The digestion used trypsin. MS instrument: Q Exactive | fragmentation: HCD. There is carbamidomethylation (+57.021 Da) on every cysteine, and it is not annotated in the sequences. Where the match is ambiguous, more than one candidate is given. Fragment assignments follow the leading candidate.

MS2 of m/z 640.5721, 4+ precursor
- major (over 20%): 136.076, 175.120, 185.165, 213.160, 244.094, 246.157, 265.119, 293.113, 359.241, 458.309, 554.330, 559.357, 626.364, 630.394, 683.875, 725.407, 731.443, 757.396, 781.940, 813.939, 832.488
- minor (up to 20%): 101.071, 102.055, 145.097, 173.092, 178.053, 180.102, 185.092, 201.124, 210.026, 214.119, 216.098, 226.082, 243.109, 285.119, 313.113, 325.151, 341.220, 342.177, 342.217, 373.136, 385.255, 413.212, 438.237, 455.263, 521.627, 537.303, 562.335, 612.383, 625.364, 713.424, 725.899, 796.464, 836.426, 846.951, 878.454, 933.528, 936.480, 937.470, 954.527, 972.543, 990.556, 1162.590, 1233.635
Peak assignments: 559.357 y5, 630.394 y6, 731.443 y7, 185.165 a2, 359.241 y3, 832.488 y8, 458.309 y4, 554.330 b5, 213.160 b2, 175.120 y1, 244.094 internal NE, 246.157 y2, 342.177 internal VQN, 455.263 b4, 341.220 b3, 102.055 imm(E), 243.109 internal QN, 216.098 internal NT, 101.071 imm(Q), 625.364 b6, 990.556 y10, 373.136 internal NEE, 937.470 b9-NH3, 936.480 b9-H2O, 612.383 y6-H2O, 145.097 internal TA-CO, 933.528 y9, 537.303 b5-NH3, 836.426 b8-NH3, 438.237 b4-NH3, 173.092 internal TA, 713.424 y7-H2O, 342.217 y3-NH3, 972.543 y10-H2O, 201.124 internal TV, 1233.635 y13, 413.212 internal QNVA, 226.082 internal NE-H2O, 214.119 internal NV
Possible peptides:
- LVQNVANNTNEEAGDGTTTATVLAR (99%)
Mods: none
Monoisotopic mass: 2558.2572 Da
Precursor mass error: +0.8 ppm
Observed mass: 2558.259 Da
Order not shown by the fragments: L1-V2, N7-E12, A13-D15